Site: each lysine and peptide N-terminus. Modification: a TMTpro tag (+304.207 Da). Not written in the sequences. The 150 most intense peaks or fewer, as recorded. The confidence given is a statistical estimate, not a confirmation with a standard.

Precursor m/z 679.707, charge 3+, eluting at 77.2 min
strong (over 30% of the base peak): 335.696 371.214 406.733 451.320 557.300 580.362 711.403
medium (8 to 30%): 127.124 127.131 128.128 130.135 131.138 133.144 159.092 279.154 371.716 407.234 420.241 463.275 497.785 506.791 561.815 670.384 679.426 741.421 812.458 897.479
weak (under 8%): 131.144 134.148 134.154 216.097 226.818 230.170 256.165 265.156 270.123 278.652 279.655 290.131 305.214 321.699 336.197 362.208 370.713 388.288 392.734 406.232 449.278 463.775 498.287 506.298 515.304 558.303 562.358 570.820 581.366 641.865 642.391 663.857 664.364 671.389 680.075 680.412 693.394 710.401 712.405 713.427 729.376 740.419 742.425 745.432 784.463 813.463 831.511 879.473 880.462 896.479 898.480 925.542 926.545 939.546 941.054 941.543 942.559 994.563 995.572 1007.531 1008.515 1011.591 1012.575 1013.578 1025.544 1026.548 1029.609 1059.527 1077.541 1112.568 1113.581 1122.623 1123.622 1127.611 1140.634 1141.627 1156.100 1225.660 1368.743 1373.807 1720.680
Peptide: DHLAALSQWMEK [high]
Modifications: only the fixed ones; Monoisotopic mass: 2036.1010 Da; Bond coverage: 11 of 11; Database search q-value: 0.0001; Source protein: Asparaginase (Bd2485, Q6MKB9); Protein positions: 115-126
Marked peaks:
  451.320 y1
  580.362 y2
  711.403 y3
  897.479 y4
  1025.544 y5
  1112.568 y6
  1225.660 y7
  420.241 b1
  557.300 b2
  279.154 b2^2
  670.384 b3
  335.696 b3^2
  741.421 b4
  371.214 b4^2
  812.458 b5
  406.733 b5^2
  925.542 b6
  463.275 b6^2
  1012.575 b7
  506.791 b7^2
  1140.634 b8
  570.820 b8^2
  663.857 b9^2
  729.376 b10^2
  562.358 y2-H2O
  693.394 y3-H2O
  879.473 y4-H2O
  880.462 y4-NH3
  1007.531 y5-H2O
  1008.515 y5-NH3
  362.208 b4-H2O^2
  994.563 b7-H2O
  497.785 b7-H2O^2
  1122.623 b8-H2O
  561.815 b8-H2O^2
  642.391 a3
  713.427 a4
  784.463 a5
  216.097 internal SQ
  256.165 internal LAA
  159.092 immonium W
  305.214 intact tag
  127.124 tag reporter
  127.131 tag reporter
  128.128 tag reporter
  130.135 tag reporter
  131.138 tag reporter
  131.144 tag reporter
  133.144 tag reporter
  134.148 tag reporter
  134.154 tag reporter
  279.655 b2^2+i
  336.197 b3^2+i
  371.716 b4^2+i
  407.234 b5^2+i
  463.775 b6^2+i
  498.287 b7-H2O^2+i
  558.303 b2+i
  581.366 y2+i
  664.364 b9^2+i
  671.389 b3+i
  712.405 y3+i
  742.425 b4+i
  813.463 b5+i
  898.480 y4+i
  926.545 b6+i
  995.572 b7-H2O+i
  1013.578 b7+i
  1026.548 y5+i
  1113.581 y6+i
  1123.622 b8-H2O+i
  1141.627 b8+i

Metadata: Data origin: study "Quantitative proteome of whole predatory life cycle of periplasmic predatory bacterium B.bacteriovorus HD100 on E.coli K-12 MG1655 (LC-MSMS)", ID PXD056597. Organism: Bdellovibrio bacteriovorus HD100. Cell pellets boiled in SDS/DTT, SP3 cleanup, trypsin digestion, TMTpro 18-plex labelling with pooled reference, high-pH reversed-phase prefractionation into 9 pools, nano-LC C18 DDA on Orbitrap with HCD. Conditions of this sample: strain: HD100 and K-12 MG1655; material: cell pellet; genotype: wild type; medium: Ca/HEPES buffer. The peptides result from digestion with trypsin. What were the spectra measured on? Orbitrap Fusion Lumos.